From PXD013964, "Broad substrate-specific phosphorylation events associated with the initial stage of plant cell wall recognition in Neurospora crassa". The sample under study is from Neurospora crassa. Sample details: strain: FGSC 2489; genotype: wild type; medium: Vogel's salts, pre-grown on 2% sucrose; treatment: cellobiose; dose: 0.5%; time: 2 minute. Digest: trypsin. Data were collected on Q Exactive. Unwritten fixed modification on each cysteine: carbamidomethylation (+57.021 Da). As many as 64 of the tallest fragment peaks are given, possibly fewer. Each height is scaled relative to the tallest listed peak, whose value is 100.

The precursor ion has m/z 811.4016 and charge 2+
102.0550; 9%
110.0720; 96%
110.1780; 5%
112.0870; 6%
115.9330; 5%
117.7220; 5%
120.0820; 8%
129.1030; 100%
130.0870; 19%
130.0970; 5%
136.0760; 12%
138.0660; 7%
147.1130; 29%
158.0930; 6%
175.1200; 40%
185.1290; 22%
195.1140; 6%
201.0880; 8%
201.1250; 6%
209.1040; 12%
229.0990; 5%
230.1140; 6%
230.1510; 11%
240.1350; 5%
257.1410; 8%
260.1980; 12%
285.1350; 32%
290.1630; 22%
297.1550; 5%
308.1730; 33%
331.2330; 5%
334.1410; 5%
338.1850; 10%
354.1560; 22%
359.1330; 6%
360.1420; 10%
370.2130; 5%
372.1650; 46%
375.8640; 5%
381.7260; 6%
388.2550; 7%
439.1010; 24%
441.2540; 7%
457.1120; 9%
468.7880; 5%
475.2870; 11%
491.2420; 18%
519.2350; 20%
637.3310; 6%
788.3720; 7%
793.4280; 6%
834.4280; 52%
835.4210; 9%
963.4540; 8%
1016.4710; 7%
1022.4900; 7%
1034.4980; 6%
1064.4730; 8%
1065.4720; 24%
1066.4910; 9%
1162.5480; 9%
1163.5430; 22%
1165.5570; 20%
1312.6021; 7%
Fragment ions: 147.1130 [y1 +K], 260.1980 [y2 +L], 331.2330 [y3 +A], 388.2550 [y4 +G], 475.2870 [y5 +S], 834.4280 [y8 +PMM], 963.4540 [y9 +E], 1034.4980 [y10 +A], 1162.5480 [y12 +GA], 230.1510 [b2 +KT], 788.3720 [b8], 1016.4710 [b10 +PM], 129.1030 [y1-H2O], 130.0870 [y1-NH3], 102.0550 [immonium E]
Candidate peptides:
1. KTETGAAEPMMSGALK | very high, 99%
PTMs: none; Elemental formula: C67H116N18O24S2; Calculated monoisotopic mass: 1620.7851 Da; Precursor error: +2.2 ppm; Bonds covered: 11 of 15; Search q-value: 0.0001; Protein match: tRNA pseudouridine(55) synthase (NCU04153, Q1K7K6); Location: 290-305; Observed mass: 1620.789 Da